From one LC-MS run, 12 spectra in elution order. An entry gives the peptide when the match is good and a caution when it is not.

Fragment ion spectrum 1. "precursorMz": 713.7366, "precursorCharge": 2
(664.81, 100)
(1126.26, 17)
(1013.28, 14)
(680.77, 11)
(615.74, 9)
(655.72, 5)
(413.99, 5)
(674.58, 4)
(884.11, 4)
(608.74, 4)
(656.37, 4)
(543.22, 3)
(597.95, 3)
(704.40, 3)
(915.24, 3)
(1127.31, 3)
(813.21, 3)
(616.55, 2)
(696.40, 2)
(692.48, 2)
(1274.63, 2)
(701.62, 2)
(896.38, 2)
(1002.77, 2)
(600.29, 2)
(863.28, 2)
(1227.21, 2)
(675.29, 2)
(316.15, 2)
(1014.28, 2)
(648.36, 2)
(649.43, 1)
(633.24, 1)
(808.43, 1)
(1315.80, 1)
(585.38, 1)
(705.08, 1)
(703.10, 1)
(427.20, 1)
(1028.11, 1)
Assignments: y3-H3PO4 316.15, y3 413.99, y4 543.22, b6-H3PO4 600.29, precursor-H3PO4 2+ 664.81, b7 813.21, b8 884.11, y7 896.38, b9-H3PO4 915.24, b9 1013.28, b9 13C 1014.28, b10 1126.26, b10 13C 1127.31
Assignment: AKSEDS[Phospho]DAELS[Phospho]D
How sure: likely
Not ruled out: AKS[Phospho]EDSDAELS[Phospho]D (long shot)

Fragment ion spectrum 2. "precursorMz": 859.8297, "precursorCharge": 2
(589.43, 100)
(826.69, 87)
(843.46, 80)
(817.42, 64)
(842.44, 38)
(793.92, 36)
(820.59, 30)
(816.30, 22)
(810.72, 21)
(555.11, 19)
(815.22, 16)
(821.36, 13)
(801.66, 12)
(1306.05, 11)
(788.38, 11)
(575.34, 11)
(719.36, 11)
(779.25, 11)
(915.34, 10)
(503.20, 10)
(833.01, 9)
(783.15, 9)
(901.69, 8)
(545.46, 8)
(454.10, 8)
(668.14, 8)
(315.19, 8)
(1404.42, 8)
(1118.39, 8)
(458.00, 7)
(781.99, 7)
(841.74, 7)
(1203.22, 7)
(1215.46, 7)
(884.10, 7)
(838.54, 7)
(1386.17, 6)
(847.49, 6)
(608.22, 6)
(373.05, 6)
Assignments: y3 315.19, y5 503.20, y11 2+ 608.22, b6-NH3 668.14, y7 719.36, b7-H2O 781.99, b7-NH3 783.15, precursor-H3PO4 2+ 810.72, b11-H3PO4 1118.39, y11 1215.46, b13 1404.42
Assignment: DSEGDT[Phospho]DSISEGMPAK
How sure: long shot
Not ruled out: DSEGDTDS[Phospho]ISEGMPAK (long shot); DS[Phospho]EGDTDSISEGMPAK (long shot); DSEGDTDSIS[Phospho]EGMPAK (long shot)

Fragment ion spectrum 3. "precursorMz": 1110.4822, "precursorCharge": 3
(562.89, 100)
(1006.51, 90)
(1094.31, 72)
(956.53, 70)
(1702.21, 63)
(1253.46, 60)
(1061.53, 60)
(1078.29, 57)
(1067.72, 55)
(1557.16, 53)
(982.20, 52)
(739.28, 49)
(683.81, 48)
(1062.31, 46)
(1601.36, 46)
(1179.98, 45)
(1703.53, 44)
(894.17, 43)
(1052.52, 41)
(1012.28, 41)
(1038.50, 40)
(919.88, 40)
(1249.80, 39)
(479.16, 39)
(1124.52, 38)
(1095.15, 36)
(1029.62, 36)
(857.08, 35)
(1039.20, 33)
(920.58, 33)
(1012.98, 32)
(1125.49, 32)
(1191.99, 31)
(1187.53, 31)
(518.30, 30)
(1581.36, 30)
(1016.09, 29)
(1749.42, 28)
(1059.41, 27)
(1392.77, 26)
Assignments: y11 2+ 562.89, y13 2+ 683.81, y19 2+ 919.88, y9 956.53, b21 2+ or y21-H2O 2+ 982.20, b22 2+ 1039.20, precursor-H3PO4 3+ 1078.29, y11 1124.52, y11 13C 1125.49, b25 2+ 1187.53, y25 2+ 1191.99, y12 1253.46
Assignment: GEGES[Phospho]PPVNGTDEAAGATGDAIEPAPPSQEAEAK
How sure: toss-up

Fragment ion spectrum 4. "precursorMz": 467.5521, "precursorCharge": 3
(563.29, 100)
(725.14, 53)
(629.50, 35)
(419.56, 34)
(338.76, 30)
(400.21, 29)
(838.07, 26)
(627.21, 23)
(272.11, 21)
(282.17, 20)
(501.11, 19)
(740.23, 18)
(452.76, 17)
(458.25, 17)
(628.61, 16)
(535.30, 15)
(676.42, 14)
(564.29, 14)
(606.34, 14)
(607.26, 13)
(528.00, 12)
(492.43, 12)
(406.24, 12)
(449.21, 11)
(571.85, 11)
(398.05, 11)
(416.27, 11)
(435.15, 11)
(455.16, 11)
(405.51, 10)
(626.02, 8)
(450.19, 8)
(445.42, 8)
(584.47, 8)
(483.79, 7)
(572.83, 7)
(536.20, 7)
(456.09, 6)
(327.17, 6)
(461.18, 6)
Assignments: y2 272.11, y4 2+ 282.17, y5 2+ 338.76, y3 400.21, b7 2+ 419.56, precursor-H3PO4 3+ 435.15, b8 2+ 501.11, y4 563.29, y4 13C 564.29, b5 626.02, b6-H3PO4 627.21, y5 676.42, b6 725.14
Assignment: IDS[Phospho]TEVIYQPR
How sure: very likely
Not ruled out: IDST[Phospho]EVIYQPR (long shot)
Matched intensity: 53%

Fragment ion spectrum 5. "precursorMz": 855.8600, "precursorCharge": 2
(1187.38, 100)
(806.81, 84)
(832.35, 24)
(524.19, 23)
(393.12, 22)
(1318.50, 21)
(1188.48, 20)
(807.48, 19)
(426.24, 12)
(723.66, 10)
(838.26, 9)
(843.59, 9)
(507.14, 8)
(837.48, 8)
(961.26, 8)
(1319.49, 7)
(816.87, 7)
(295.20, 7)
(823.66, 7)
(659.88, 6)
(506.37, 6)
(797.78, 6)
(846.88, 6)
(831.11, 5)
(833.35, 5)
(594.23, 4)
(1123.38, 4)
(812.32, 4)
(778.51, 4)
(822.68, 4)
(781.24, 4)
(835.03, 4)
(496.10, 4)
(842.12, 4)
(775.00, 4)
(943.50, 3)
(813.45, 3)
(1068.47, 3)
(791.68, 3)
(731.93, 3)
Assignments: b3-H3PO4 295.20, b3 393.12, b4-H3PO4 426.24, a4 496.10, y4 or b4-NH3 507.14, b4 524.19, y10 2+ 594.23, y11 2+ 659.88, y12 2+ 723.66, b7-H3PO4 781.24, precursor-H3PO4 2+ 806.81, y7 832.35, y7 13C 833.35, precursor-H2O 2+ 846.88, y8-H2O 943.50, y8 961.26, y10 1187.38, y10 13C 1188.48, y11 1318.50, y11 13C 1319.49
Assignment: S[Phospho]PQMPEEPLDM[Oxidation]NVK
How sure: very likely
Matched intensity: 77%

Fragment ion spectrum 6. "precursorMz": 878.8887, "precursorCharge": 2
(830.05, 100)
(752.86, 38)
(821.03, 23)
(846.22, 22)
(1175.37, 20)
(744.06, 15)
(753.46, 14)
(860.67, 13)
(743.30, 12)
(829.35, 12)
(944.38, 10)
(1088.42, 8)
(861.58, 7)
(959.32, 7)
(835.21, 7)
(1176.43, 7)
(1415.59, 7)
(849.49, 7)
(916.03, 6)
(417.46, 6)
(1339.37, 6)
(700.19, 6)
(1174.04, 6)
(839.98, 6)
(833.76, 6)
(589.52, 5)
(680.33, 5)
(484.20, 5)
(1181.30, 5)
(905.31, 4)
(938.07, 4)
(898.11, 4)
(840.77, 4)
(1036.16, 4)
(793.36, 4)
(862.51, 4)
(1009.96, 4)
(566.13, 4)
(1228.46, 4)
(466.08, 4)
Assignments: b5-H3PO4 484.20, b7-H3PO4 700.19, y7 743.30, y14 2+ 752.86, b8-H3PO4 829.35, precursor-H3PO4 2+ 830.05, y9 959.32, y10 1088.42, y11 1175.37, y11 13C 1176.43, b12 1339.37
Assignment: AT[Phospho]PTMSEESPLDLTGK
How sure: very likely
Matched intensity: 51%

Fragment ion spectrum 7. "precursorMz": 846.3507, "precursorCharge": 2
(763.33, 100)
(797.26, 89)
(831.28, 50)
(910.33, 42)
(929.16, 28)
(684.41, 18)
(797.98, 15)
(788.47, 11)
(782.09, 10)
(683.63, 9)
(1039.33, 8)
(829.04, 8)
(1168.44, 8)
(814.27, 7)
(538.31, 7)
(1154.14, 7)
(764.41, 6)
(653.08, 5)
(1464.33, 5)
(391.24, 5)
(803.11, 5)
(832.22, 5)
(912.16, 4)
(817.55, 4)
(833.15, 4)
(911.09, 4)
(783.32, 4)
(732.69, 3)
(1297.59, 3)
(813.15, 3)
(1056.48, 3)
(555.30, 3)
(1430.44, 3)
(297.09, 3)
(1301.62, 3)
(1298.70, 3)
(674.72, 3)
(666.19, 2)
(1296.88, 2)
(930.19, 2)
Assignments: b3-H3PO4 297.09, y3 391.24, y4 538.31, b5-H3PO4 555.30, b5 653.08, y5 666.19, y11-H3PO4 2+ 683.63, y11 2+ 732.69, y6 763.33, y6 13C 764.41, b6 782.09, precursor-H3PO4 2+ 797.26, b7-H3PO4 831.28, b7-H3PO4 13C 832.22, y7 910.33, b7-NH3 912.16, b7 929.16, b7 13C 930.19, y8 1039.33, b9-H3PO4 1056.48, y9 1168.44, y10 1297.59, y10 13C 1298.70, b11 1430.44, y11 1464.33
Assignment: NLS[Phospho]EEEFPQFESR
How sure: near certain
Matched intensity: 81%

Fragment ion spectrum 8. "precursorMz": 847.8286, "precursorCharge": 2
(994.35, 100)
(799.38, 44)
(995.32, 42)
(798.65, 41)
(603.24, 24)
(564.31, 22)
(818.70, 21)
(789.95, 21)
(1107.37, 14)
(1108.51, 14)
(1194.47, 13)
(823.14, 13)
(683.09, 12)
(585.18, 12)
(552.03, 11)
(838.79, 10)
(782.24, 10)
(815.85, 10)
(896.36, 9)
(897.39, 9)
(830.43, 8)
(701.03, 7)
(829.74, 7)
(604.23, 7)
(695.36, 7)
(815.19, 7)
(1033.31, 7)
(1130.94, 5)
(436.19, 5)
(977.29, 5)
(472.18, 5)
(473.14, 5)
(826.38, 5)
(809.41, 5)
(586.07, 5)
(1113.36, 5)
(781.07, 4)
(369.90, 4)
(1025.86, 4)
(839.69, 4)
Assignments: b3 369.90, y3 436.19, y5 564.31, b6-H3PO4 603.24, b6-H3PO4 13C 604.23, b6-H2O 683.09, y6 695.36, b6 701.03, y7 782.24, precursor-H3PO4 2+ 798.65, b8-H3PO4 815.19, precursor-H2O 2+ 838.79, y9-NH3 977.29, y9 994.35, y9 13C 995.32, b10-H3PO4 1033.31, y10 1107.37, b10-H2O 1113.36, y11 1194.47
Assignment: SS[Phospho]DMSLPDSMGAFNR
How sure: toss-up
Not ruled out: S[Phospho]SDMSLPDSMGAFNR (toss-up)

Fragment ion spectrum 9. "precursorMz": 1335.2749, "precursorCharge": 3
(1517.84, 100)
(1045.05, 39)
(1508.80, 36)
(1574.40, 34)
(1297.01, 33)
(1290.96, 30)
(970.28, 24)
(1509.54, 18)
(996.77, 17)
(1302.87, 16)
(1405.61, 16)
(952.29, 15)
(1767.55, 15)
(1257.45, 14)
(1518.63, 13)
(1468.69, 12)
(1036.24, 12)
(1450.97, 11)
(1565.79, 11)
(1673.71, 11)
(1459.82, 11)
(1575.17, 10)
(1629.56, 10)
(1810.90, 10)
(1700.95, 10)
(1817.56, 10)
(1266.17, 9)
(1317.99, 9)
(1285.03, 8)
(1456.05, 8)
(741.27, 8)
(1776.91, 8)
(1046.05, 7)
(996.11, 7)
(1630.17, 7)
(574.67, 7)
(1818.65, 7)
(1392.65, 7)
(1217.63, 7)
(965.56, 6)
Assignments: y10 2+ 574.67, b10 970.28, y19-H3PO4 2+ 996.11, y18 2+ 996.77, y19 2+ 1045.05, y22-H2O 2+ or y22-NH3 2+ 1257.45, y22 2+ 1266.17, precursor-H3PO4 3+ 1302.87, y26-H3PO4 2+ or b27-H2O 2+ 1468.69, y26-H2O 2+ 1508.80, y26 2+ 1517.84, y14-H3PO4 1565.79, y27 2+ 1574.40, y28-H2O 2+ or y28-NH3 2+ 1629.56, y29 2+ 1673.71, y15 1776.91
Assignment: TVAISDAAQLPQDYC[Carbamidomethyl]TT[Phospho]PGGTLFSTT[Phospho]PGGTRIIYDR
How sure: long shot
Not ruled out: TVAISDAAQLPQDYC[Carbamidomethyl]TT[Phospho]PGGTLFS[Phospho]TTPGGTRIIYDR (long shot); TVAISDAAQLPQDYC[Carbamidomethyl]T[Phospho]TPGGTLFSTT[Phospho]PGGTRIIYDR (long shot); TVAISDAAQLPQDYC[Carbamidomethyl]TT[Phospho]PGGTLFST[Phospho]TPGGTRIIYDR (long shot)

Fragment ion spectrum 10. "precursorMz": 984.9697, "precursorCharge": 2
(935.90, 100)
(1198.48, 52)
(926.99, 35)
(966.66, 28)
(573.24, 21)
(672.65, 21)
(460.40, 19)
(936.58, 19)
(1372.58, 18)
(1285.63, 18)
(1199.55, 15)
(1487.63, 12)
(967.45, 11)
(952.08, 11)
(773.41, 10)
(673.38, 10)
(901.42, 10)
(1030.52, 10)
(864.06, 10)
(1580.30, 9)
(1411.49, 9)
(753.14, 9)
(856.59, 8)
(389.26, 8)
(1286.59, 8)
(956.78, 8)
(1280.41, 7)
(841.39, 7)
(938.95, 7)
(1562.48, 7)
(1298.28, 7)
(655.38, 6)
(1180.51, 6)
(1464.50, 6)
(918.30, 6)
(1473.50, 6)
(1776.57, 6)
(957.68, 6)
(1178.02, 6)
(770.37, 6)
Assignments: y3 389.26, y4 460.40, y5 573.24, y6-NH3 655.38, b8-H3PO4 673.38, b8-H2O 753.14, b9-H3PO4 770.37, y7 773.41, b10-H3PO4 841.39, y8 901.42, precursor-H3PO4 2+ 935.90, y9 1030.52, y11-H2O 1180.51, y11 1198.48, b13-NH3 1280.41, y12 1285.63, y12 13C 1286.59, b14-H3PO4 1298.28, y13 1372.58, b15-H3PO4 1411.49, y14 1487.63, b16-H2O 1562.48, b16 1580.30, b18-H2O 1776.57
Assignment: AS[Phospho]VGSDSSPAEQTVLATLR
How sure: toss-up
Not ruled out: ASVGS[Phospho]DSSPAEQTVLATLR (toss-up)

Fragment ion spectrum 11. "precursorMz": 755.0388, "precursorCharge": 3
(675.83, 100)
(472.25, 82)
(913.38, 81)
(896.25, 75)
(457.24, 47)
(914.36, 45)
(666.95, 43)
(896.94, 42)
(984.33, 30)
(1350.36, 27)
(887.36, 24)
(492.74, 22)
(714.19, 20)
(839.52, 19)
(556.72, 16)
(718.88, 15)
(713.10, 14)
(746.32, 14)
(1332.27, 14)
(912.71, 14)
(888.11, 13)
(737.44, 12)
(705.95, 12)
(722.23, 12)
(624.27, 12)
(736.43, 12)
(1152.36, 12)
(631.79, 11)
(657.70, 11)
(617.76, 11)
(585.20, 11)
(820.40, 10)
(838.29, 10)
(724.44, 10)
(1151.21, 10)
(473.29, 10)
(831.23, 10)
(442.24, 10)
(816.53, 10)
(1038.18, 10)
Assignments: y8 2+ 457.24, y4 472.25, y4 13C 473.29, y9 2+ 492.74, y10 2+ 556.72, y5 585.20, b6 624.27, b13-H2O 2+ 666.95, b13 2+ 675.83, b14 2+ 724.44, y7 816.53, y15 2+ 820.40, b8 838.29, b17-H2O 2+ 887.36, b17 2+ or b18-H3PO4 2+ 896.25, y8 913.38, y8 13C 914.36, y9 984.33, y19 2+ or b10 1038.18, b13 1350.36
Assignment: TSS[Phospho]PGNTLSLLQAPC[Carbamidomethyl]ALPLDK
How sure: likely
Not ruled out: TS[Phospho]SPGNTLSLLQAPC[Carbamidomethyl]ALPLDK (long shot); T[Phospho]SSPGNTLSLLQAPC[Carbamidomethyl]ALPLDK (long shot)

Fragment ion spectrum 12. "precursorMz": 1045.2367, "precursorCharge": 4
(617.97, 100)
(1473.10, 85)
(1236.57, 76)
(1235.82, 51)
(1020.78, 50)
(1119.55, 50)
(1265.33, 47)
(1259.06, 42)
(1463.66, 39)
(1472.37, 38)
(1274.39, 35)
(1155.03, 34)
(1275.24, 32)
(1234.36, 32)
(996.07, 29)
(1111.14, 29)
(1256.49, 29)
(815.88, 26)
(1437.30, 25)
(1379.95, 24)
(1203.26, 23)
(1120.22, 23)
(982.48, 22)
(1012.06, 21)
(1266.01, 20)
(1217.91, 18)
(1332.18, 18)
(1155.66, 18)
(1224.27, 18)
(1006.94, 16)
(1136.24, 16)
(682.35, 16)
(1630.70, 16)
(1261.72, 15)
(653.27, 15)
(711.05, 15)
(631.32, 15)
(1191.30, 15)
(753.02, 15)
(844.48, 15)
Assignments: y10 2+ 617.97, y5 631.32, y11 2+ 653.27, y12 2+ 711.05, y14 2+ 815.88, b10-NH3 982.48, precursor-H3PO4 4+ 1020.78, b23 2+ 1217.91, y10 1234.36, b25-H3PO4 2+ or b24 2+ 1274.39, b26 2+ 1379.95, b27 2+ 1437.30, b28-H2O 2+ 1463.66, b29-H3PO4 2+ 1472.37, b28 2+ 1473.10, y14 1630.70
Assignment: GQSTVPPC[Carbamidomethyl]TAS[Phospho]PEPVKAAEQMSTLPIDAPS[Phospho]PLENLEQK
How sure: toss-up
Not ruled out: GQS[Phospho]TVPPC[Carbamidomethyl]TASPEPVKAAEQMSTLPIDAPS[Phospho]PLENLEQK (long shot); GQSTVPPC[Carbamidomethyl]TASPEPVKAAEQMS[Phospho]TLPIDAPS[Phospho]PLENLEQK (long shot)

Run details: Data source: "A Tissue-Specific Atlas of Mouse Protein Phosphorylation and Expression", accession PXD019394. organism=Mus musculus. Cleavage enzyme: trypsin. Run on LTQ Orbitrap, fragmented with CID. Low-resolution MS/MS; allow 0.5 m/z on fragment masses.